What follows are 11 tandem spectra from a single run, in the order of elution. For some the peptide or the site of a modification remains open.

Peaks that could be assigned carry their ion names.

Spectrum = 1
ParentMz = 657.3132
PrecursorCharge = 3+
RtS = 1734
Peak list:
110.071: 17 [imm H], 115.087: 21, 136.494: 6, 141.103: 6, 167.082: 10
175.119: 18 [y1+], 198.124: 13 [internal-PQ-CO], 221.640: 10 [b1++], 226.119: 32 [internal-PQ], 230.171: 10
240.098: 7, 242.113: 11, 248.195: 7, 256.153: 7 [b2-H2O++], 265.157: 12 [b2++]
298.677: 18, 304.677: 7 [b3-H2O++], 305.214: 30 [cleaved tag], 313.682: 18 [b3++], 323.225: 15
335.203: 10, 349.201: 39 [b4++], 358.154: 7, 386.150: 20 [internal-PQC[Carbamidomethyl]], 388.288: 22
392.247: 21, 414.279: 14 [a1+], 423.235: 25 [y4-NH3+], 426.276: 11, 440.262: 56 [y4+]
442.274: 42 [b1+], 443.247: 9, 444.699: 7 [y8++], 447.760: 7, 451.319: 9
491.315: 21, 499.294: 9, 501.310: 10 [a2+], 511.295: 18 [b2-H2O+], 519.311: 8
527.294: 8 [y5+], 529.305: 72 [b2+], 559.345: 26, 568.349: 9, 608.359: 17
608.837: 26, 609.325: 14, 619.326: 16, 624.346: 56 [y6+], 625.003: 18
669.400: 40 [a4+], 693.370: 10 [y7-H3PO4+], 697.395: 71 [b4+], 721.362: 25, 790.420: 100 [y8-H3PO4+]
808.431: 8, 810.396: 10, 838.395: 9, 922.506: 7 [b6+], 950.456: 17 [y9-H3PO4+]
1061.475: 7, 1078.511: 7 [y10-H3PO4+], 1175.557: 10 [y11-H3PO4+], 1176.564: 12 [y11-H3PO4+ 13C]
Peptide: [TMTpro]-HSPAPQC[Carbamidomethyl]PS[Phospho]PSPPAR
Reliability: 0.99
PTMs: a TMTpro tag on the N-terminus, carbamidomethylation on C7 and phosphorylation on S9
Mass error: -1.2 ppm
Intensity explained: 65%
Source protein: TANK-binding kinase 1-binding protein 1 (TBKBP1, A7MCY6)
Residues: 341-355
Stretches of unproven order: P5-Q6, P8-S9, P12-A14

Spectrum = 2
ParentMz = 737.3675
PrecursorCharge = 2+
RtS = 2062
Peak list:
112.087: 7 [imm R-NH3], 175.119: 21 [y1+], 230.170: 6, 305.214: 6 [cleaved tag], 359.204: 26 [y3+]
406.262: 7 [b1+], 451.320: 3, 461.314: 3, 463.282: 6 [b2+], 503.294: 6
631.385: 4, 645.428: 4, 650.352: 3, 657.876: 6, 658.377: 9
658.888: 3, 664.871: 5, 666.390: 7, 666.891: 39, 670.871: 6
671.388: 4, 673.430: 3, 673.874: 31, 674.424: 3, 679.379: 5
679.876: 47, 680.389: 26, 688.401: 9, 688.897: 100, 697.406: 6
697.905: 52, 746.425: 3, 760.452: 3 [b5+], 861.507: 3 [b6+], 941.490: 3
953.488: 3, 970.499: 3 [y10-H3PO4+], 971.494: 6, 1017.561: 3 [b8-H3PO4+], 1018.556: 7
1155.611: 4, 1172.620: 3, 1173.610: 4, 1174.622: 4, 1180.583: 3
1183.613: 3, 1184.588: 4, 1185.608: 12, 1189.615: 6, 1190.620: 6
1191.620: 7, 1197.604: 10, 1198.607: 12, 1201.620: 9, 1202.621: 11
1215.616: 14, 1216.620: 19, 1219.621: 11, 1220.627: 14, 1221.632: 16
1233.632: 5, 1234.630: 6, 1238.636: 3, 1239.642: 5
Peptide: [TMTpro]-TGPLSTSS[Phospho]PSR
Reliability: 0.75
Close rivals: [TMTpro]-TGPLSTS[Phospho]SPSR 0.15
Source protein: Structure-specific endonuclease subunit SLX4 (SLX4, Q8IY92)
Residues: 1446-1456

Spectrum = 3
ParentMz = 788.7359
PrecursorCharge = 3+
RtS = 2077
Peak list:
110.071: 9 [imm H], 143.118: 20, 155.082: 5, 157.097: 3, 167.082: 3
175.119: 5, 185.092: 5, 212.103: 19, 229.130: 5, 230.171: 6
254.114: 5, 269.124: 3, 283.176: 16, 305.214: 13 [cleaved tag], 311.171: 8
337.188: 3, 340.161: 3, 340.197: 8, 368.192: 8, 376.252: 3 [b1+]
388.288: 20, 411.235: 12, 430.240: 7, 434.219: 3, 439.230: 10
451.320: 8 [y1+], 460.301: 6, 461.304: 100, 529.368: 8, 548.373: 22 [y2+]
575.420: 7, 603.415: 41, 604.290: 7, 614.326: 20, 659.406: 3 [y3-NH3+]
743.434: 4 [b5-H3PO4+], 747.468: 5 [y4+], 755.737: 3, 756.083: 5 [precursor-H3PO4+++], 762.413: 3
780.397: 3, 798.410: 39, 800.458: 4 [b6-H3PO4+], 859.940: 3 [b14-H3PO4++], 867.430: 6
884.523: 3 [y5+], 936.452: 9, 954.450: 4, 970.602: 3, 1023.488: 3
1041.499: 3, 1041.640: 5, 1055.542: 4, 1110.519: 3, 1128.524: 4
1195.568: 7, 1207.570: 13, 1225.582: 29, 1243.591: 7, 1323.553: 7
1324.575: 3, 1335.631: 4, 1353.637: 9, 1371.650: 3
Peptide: [TMTpro]-AGS[Phospho]QLGPGYQHHAQPK[TMTpro]
Reliability: 0.90
PTMs: a TMTpro tag on the N-terminus, phosphorylation on S3 and a TMTpro tag on K16
Mass error: -7.4 ppm
Intensity explained: 13%
Source protein: Kinesin-like protein KIF23 (KIF23, Q02241)
Residues: 941-956
Stretches of unproven order: G2-H11, A13-Q14

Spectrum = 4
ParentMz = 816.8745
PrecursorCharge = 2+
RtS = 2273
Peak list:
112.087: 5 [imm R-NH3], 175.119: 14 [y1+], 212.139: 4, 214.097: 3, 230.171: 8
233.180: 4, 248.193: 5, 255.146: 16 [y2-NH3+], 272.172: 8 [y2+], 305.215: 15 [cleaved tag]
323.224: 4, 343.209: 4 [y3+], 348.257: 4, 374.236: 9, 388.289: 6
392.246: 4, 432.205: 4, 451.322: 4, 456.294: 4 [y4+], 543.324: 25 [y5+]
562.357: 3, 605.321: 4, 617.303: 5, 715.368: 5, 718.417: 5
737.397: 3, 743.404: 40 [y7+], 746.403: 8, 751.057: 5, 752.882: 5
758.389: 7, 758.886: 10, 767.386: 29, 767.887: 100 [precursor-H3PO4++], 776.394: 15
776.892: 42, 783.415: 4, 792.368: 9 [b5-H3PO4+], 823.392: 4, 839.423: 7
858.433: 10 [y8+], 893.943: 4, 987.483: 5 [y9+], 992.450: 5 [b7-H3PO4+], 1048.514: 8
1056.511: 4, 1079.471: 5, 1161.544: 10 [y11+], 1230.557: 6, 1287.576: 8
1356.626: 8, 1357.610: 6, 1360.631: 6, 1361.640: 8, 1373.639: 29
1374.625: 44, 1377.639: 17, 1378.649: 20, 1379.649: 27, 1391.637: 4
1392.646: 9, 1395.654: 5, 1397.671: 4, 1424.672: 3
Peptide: [TMTpro]-S[Phospho]SSEDAESLAPR
Reliability: 0.65
Close rivals: [TMTpro]-SSS[Phospho]EDAESLAPR 0.25; [TMTpro]-SS[Phospho]SEDAESLAPR 0.10
Source protein: La-related protein 7 (LARP7, Q4G0J3)
Residues: 298-309

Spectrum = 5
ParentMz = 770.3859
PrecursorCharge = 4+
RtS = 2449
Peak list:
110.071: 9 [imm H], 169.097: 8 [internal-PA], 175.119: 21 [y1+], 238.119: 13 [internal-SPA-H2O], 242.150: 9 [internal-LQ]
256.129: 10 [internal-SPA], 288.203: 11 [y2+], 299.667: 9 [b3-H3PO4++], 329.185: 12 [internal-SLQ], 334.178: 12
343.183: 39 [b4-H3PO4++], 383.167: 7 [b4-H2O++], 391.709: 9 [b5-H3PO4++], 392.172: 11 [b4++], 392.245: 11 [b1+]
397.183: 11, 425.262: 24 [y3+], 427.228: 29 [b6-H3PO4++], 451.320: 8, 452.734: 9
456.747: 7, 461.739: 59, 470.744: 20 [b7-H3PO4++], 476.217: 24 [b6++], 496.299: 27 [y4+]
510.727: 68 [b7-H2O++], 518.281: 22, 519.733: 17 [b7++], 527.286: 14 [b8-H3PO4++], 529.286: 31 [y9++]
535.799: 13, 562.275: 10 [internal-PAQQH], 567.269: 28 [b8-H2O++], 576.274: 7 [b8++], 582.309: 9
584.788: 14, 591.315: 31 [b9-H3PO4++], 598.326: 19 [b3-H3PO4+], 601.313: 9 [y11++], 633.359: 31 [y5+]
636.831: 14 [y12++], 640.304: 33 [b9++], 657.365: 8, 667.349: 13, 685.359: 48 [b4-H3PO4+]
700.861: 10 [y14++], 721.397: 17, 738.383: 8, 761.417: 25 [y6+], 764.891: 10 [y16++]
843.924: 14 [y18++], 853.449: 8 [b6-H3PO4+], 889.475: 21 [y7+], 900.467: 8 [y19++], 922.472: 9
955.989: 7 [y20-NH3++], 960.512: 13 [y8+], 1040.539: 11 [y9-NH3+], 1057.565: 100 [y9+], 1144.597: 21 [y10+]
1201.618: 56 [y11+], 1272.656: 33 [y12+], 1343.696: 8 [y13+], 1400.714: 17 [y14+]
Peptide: [TMTpro]-SHS[Phospho]SPASLQLGTGAGAAGSPAQQHAHLR
Reliability: 0.60
Close rivals: [TMTpro]-SHSS[Phospho]PASLQLGTGAGAAGSPAQQHAHLR 0.25; [TMTpro]-S[Phospho]HSSPASLQLGTGAGAAGSPAQQHAHLR 0.15
Source protein: WW domain-containing transcription regulator protein 1 (WWTR1, Q9GZV5)
Residues: 87-114

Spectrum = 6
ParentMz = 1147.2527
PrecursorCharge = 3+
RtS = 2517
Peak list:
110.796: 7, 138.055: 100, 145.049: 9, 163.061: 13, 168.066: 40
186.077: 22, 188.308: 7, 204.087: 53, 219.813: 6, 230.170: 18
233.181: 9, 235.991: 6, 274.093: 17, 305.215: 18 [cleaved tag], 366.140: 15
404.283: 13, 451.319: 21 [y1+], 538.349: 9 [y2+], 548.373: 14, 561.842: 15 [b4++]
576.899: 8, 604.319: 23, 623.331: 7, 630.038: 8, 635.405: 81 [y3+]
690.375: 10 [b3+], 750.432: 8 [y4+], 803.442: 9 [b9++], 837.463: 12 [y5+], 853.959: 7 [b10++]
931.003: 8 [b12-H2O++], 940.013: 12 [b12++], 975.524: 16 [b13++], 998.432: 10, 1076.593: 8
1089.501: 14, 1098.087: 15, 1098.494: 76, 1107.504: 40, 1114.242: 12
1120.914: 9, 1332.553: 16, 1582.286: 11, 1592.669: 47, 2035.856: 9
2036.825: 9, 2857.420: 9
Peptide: [TMTpro]-QQEK[TMTpro]PEGAETTAATTNGS[Phospho]LSDPSK[TMTpro]
Reliability: 0.80
Close rivals: [TMTpro]-QQEK[TMTpro]PEGAETTAATTNGSLS[Phospho]DPSK[TMTpro] 0.05; [TMTpro]-QQEK[TMTpro]PEGAETTAATT[Phospho]NGSLSDPSK[TMTpro] 0.05
Source protein: LIM and cysteine-rich domains protein 1 (LMCD1, Q9NZU5)
Residues: 214-237

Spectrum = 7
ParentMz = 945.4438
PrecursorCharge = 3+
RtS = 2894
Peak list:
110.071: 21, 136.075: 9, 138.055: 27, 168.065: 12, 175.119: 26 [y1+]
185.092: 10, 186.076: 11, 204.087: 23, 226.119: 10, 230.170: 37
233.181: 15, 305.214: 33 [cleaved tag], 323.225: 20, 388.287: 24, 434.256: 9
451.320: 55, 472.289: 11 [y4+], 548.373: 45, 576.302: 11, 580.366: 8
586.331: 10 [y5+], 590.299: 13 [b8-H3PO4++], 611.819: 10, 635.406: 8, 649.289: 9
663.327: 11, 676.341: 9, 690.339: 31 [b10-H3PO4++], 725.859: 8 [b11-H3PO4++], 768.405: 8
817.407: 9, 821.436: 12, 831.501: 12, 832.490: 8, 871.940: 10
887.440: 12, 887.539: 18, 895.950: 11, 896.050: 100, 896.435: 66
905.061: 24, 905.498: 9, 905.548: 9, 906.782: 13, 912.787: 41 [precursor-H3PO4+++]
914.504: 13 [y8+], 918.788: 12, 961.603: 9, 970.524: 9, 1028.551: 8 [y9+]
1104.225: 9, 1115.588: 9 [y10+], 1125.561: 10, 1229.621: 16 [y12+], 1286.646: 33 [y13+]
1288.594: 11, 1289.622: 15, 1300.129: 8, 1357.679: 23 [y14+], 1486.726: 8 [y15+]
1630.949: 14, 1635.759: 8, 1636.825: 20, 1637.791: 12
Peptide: [TMTpro]-RFPSTGS[Phospho]C[Carbamidomethyl]AEAGGGSNSLQNSPIR
Reliability: 0.35
Close rivals: [TMTpro]-RFPS[Phospho]TGSC[Carbamidomethyl]AEAGGGSNSLQNSPIR 0.30; [TMTpro]-RFPST[Phospho]GSC[Carbamidomethyl]AEAGGGSNSLQNSPIR 0.20
Source protein: FERM domain-containing protein 4A (FRMD4A, Q9P2Q2)
Residues: 637-660

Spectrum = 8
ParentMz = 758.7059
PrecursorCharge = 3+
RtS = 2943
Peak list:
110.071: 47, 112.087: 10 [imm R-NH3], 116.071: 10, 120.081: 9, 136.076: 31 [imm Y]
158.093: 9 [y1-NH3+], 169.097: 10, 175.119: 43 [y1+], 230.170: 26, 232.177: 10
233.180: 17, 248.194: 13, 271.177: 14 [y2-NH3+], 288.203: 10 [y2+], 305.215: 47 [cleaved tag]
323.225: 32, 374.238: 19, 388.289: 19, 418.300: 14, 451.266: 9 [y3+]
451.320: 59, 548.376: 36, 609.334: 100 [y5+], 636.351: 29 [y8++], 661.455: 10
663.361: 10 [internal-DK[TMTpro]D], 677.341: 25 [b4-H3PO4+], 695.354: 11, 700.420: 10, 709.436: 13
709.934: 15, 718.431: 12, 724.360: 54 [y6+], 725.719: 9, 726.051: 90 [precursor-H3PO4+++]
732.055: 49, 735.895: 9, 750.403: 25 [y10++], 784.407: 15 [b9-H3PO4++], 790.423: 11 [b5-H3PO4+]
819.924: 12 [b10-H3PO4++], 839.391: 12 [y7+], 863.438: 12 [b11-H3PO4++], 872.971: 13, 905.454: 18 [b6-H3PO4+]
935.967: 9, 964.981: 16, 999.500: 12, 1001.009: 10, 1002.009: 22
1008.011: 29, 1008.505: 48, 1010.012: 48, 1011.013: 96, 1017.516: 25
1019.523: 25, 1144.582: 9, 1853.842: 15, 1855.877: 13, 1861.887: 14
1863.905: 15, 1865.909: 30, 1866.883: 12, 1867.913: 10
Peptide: [TMTpro]-S[Phospho]TSDLDK[TMTpro]DDASYLR
Reliability: 0.70
Close rivals: [TMTpro]-STS[Phospho]DLDK[TMTpro]DDASYLR 0.15; [TMTpro]-ST[Phospho]SDLDK[TMTpro]DDASYLR 0.05
Source protein: Centrosomal protein of 192 kDa (CEP192, Q8TEP8)
Residues: 565-578

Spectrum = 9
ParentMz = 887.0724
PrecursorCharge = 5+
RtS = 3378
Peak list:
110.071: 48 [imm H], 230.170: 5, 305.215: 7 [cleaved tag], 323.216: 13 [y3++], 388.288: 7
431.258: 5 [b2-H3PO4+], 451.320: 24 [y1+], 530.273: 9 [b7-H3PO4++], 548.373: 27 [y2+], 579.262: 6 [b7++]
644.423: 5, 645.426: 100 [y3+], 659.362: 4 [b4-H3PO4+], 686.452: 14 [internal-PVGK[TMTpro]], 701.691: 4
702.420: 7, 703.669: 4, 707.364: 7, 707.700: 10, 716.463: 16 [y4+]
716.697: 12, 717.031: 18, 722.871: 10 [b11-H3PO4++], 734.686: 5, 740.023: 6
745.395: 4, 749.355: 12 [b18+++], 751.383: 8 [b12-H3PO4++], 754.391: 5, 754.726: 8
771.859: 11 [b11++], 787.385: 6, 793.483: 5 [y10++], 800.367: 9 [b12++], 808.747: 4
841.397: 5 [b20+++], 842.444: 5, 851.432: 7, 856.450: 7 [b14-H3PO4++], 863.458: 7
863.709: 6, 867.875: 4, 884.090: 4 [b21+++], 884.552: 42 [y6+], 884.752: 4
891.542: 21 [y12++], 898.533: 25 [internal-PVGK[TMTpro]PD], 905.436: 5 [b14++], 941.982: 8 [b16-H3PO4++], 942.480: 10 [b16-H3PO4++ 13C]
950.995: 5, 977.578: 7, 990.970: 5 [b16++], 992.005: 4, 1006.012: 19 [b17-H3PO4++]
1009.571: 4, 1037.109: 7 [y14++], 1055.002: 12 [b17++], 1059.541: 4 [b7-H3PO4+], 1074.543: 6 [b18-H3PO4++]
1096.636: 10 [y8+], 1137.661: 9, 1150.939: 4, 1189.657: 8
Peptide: [TMTpro]-GS[Phospho]IDREDGSLQGPIGNQHIYQPVGK[TMTpro]PDPAAPPK[TMTpro]
Reliability: 0.99
PTMs: a TMTpro tag on the N-terminus, phosphorylation on S2, a TMTpro tag on K25 and a TMTpro tag on K33
Mass error: +1.1 ppm
Intensity explained: 73%
Source protein: Focal adhesion kinase 1 (PTK2, Q05397)
Residues: 842-874
Stretches of unproven order: G1-D7, G8-Q11, P13-I14, G15-N16, P22-V23, G24-K25, P26-D27, P28-A29

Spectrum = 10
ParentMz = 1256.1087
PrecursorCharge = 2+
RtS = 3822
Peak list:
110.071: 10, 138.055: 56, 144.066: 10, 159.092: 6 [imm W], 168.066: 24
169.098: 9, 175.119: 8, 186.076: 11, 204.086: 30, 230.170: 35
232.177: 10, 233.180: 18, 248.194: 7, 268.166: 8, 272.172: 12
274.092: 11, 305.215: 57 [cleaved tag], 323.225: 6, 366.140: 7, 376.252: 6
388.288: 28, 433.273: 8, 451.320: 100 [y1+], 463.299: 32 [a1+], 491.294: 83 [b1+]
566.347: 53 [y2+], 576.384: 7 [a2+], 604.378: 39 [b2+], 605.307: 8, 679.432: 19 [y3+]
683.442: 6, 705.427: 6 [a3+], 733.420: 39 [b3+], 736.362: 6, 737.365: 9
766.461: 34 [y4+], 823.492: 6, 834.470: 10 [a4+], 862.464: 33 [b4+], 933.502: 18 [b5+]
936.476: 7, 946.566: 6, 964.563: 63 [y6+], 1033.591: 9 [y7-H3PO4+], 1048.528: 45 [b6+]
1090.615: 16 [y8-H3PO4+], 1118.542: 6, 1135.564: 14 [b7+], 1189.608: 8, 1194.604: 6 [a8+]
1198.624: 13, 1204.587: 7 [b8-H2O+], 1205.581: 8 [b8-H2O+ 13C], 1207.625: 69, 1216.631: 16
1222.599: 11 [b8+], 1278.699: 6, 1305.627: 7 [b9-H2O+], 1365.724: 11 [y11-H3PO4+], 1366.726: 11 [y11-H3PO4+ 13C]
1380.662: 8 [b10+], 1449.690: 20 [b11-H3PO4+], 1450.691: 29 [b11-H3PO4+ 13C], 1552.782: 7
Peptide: [TMTpro]-WLEEADSSTGS[Phospho]PTSIDK[TMTpro]
Reliability: 0.99
PTMs: a TMTpro tag on the N-terminus, phosphorylation on S11 and a TMTpro tag on K17
Mass error: -1.8 ppm
Intensity explained: 62%
Stretches of unproven order: T9-G10, P12-T13

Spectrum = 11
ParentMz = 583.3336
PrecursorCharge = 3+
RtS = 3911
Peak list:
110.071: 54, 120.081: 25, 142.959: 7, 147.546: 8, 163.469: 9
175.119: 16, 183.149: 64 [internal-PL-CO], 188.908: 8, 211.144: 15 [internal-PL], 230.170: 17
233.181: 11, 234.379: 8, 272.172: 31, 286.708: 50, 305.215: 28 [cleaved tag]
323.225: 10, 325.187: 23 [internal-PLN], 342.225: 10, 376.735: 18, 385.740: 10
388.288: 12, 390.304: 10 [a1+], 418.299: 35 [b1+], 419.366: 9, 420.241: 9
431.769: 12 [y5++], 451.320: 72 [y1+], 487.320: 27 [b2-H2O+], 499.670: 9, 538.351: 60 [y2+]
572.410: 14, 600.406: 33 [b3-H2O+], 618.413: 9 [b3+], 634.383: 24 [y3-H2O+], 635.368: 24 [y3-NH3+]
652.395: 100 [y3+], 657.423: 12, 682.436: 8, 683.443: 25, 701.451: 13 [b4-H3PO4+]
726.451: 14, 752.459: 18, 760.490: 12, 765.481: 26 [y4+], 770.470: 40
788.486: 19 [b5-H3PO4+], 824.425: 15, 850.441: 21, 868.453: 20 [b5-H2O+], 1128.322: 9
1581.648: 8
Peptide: [TMTpro]-LSLT[Phospho]SPLNSK[TMTpro]
Reliability: 0.35
Close rivals: [TMTpro]-LSLTS[Phospho]PLNSK[TMTpro] 0.35; [TMTpro]-LS[Phospho]LTSPLNSK[TMTpro] 0.25
Source protein: Ras-specific guanine nucleotide-releasing factor 2 (RASGRF2, O14827)
Residues: 745-754

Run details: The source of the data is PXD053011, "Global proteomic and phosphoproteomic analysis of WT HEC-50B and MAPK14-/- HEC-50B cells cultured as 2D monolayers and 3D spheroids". The sample was taken from Homo sapiens. Conditions of this sample: strain: HEC-50B; material: cells; time: 12 days culture; extract: phosphopeptides (Fe-NTA enrichment); mixed conditions: wild type and MAPK14 knockout, 2D monolayer and 3D spheroid; fraction: 2. Protease: trypsin. MS2 spectra: HCD, acquired on Orbitrap Exploris 480.